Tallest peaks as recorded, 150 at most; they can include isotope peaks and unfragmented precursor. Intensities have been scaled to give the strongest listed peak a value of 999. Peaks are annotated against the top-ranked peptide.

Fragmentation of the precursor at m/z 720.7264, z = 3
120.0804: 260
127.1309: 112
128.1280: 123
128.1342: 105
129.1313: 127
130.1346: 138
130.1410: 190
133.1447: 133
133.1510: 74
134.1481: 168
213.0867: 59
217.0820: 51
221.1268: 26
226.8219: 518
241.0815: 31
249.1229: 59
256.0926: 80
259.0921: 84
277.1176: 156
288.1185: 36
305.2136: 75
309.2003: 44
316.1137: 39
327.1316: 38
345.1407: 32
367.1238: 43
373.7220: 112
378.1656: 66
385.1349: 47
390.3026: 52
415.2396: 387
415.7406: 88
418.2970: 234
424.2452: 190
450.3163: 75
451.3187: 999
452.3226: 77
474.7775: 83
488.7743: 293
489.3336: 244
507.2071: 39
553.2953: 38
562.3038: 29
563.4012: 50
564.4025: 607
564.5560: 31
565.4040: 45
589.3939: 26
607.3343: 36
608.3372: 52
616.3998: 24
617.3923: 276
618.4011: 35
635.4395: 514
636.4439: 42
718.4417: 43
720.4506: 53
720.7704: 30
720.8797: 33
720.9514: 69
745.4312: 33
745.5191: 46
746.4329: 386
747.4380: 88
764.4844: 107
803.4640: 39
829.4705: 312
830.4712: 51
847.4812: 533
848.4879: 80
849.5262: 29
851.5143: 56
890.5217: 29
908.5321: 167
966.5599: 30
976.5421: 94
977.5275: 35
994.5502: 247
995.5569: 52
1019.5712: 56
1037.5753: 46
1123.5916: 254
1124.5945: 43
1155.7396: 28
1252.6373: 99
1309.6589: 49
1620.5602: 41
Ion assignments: 120.08 [Imm-F]; 127.13 [tag reporter]; 128.13 [tag reporter]; 128.13 [tag reporter]; 129.13 [tag reporter]; 130.13 [tag reporter]; 130.14 [tag reporter]; 133.14 [tag reporter]; 133.15 [tag reporter]; 134.15 [tag reporter]; 217.08 [internal-SE]; 221.13 [internal-TF-CO]; 241.08 [internal-EE-H2O]; 249.12 [internal-TF]; 259.09 [internal-EE]; 277.12 [internal-FE]; 288.12 [internal-SEA]; 305.21 [cleaved tag]; 316.11 [internal-EEG]; 345.14 [internal-GSEA]; 378.17 [internal-ETF]; 390.30 [a1]; 418.30 [b1]; 451.32 [y1]; 452.32 [y1 13C]; 489.33 [b2]; 507.21 [internal-ETFE]; 564.40 [y2]; 565.40 [y2 13C]; 589.39 [a3]; 617.39 [b3]; 618.40 [b3 13C]; 635.44 [y3]; 636.44 [y3 13C]; 718.44 [a4]; 746.43 [b4]; 747.44 [b4 13C]; 764.48 [y4]; 829.47 [b5-H2O]; 830.47 [b5-H2O 13C]; 847.48 [b5]; 848.49 [b5 13C]; 851.51 [y5]; 890.52 [y6-H2O]; 908.53 [y6]; 966.56 [a6]; 976.54 [b6-H2O]; 977.53 [b6-NH3]; 994.55 [b6]; 995.56 [b6 13C]; 1019.57 [y7-H2O]; 1037.58 [y7]; 1123.59 [b7]; 1124.59 [b7 13C]; 1252.64 [b8]; 1309.66 [b9]
Likeliest peptide: [TMTpro]-IAQETFEEGSEALK[TMTpro] - 99%
Molecular formula: C83[13C]14H156N18[15N]4O32; Theoretical neutral mass: 2159.1607 Da; Mass error: -1.5 ppm; Backbone bonds with an ion: 13 of 13; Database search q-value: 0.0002; From protein: Malonyl CoA-acyl carrier protein transacylase (fabD, Q6MLJ6); Organism: Bdellovibrio bacteriovorus; Neutral mass: 2159.157 Da; Order not shown by the fragments: none

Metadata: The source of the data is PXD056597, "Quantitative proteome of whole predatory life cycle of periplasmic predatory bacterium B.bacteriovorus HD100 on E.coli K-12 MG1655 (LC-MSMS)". The sample comes from Bdellovibrio bacteriovorus HD100. The sample: strain: HD100 and K-12 MG1655; material: cell pellet; genotype: wild type; medium: Ca/HEPES buffer. The sample was digested using trypsin. The instrument in this experiment was Orbitrap Fusion Lumos.